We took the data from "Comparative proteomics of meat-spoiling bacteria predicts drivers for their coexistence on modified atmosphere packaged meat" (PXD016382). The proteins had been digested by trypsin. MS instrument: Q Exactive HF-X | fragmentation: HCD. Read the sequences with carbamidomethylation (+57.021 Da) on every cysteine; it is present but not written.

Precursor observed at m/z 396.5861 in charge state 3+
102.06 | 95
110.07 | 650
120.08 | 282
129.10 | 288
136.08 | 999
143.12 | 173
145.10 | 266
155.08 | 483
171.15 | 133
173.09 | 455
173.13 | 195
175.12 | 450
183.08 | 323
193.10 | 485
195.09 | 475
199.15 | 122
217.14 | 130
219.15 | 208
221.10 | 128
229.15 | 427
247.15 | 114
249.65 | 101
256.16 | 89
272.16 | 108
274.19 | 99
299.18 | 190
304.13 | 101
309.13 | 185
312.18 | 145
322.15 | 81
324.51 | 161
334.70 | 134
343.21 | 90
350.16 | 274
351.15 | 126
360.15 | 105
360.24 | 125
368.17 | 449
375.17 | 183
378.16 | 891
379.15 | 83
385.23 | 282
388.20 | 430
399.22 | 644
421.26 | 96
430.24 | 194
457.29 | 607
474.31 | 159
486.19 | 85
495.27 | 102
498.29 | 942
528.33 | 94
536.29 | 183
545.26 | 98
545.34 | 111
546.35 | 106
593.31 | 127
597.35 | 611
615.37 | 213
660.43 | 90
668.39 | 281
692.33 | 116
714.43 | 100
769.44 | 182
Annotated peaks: imm F = 120.08 | y(1) = 175.12 | y(4)++ = 229.15 | y(5)-NH3++ = 256.16 | y(6)-H2O++ = 299.18 | y(3)-NH3 = 343.21 | y(3) = 360.24 | y(4) = 457.29 | b(4) = 474.31 | y(5) = 528.33 | y(6)-H2O = 597.35 | y(6) = 615.37 | y(7) = 714.43
Proposed peptide: KFVVVSAPGKR
Estimated confidence: 99%
Elemental formula: C55H94N16O13
Theoretical neutral mass: 1186.7186 Da
Explained intensity: 21%
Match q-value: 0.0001
Protein: Aspartokinase (RAK27_01810, A0AAW9JV98)
Residues: 31-41
Protein's organism: Carnobacterium maltaromaticum
Measured neutral mass: 1186.736 Da
Order not shown by the fragments: K1-V4, G9-K10
Likely interfering peptide: EAGYTAVVSHR, charge 3, m/z 397.21; its peaks: y(2) = 312.18 | y(3) = 399.22 | y(4) = 498.29 | y(6) = 668.39 | b(7) = 692.33 | y(7) = 769.44